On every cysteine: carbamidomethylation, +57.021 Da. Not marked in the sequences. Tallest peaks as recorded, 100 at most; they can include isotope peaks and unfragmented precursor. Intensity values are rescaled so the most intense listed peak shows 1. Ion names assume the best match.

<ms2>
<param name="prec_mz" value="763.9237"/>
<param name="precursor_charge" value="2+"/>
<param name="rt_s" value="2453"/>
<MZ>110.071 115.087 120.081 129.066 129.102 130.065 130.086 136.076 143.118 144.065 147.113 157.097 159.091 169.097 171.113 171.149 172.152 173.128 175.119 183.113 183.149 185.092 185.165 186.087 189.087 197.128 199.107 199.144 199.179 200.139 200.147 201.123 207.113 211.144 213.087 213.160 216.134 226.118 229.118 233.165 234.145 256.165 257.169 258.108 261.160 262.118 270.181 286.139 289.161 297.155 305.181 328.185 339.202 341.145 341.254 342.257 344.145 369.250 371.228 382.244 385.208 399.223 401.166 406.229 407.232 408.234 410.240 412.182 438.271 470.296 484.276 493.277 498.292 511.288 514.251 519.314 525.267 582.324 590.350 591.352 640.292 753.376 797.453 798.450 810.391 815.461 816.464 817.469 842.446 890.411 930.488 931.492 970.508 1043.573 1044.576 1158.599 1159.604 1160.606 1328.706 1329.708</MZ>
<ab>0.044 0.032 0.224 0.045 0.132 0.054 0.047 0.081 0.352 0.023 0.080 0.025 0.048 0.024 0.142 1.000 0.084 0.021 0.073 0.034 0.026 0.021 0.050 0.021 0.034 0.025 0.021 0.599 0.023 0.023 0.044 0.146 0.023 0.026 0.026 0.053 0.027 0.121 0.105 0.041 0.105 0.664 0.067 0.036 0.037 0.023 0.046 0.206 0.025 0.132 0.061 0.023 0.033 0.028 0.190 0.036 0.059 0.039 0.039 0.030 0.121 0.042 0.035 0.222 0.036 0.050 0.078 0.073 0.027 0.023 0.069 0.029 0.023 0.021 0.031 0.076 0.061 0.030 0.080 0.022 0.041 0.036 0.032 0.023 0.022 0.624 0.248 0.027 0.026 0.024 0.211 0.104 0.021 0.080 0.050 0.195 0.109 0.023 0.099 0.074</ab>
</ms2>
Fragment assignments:
147.113  y1
234.145  y2
305.181  y3
406.229  y4
519.314  y5
590.350  y6
815.461  y8
408.234  y8^2
930.488  y9
1043.573  y10
1158.599  y11
1328.706  y13
199.144  b2
256.165  b3
369.250  b4
484.276  b5
129.102  y1-H2O
130.086  y1-NH3
216.134  y2-H2O
797.453  y8-H2O
171.149  a2
341.254  a4
143.118  internal GI-CO
157.097  internal VG
171.113  internal GI
185.092  internal DP-CO
201.123  internal ID-CO
213.087  internal DP
226.118  internal PQ
229.118  internal ID
270.181  internal VGI
286.139  internal GID
297.155  internal PQA
341.145  internal DPQ
344.145  internal DID
385.208  internal VGID
399.223  internal GIDI
410.240  internal PQAI
412.182  internal DPQA
511.288  internal PQAIT
582.324  internal PQAITA
172.152  a2 M+1
200.147  b2 M+1
257.169  b3 M+1
342.257  a4 M+1
407.232  y4 M+1
591.352  y6 M+1
798.450  y8-H2O M+1
816.464  y8 M+1
817.469  y8 M+2
931.492  y9 M+1
1044.576  y10 M+1
1159.604  y11 M+1
1160.606  y11 M+2
1329.708  y13 M+1
Rank 1: VVGIDIDPQAITASK
Estimated probability: 0.99
Competing matches: none
PTMs: none
Formula: C67H115N17O23
Calculated monoisotopic mass: 1525.8352 Da
Bonds covered: 12 of 14
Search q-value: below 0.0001
Source protein: Ribosomal protein L11 methyltransferase (prmA, B6ENA3)
Species: Aliivibrio salmonicida
Neutral mass: 1525.833 Da

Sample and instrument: Species of origin: Aliivibrio salmonicida LFI1238. Sample details: strain: LFI1238; medium: minimal medium with 1% beta-chitin as sole carbon source; time: mid-exponential phase. The digesting enzyme was trypsin. Which instrument and fragmentation? Q Exactive and HCD.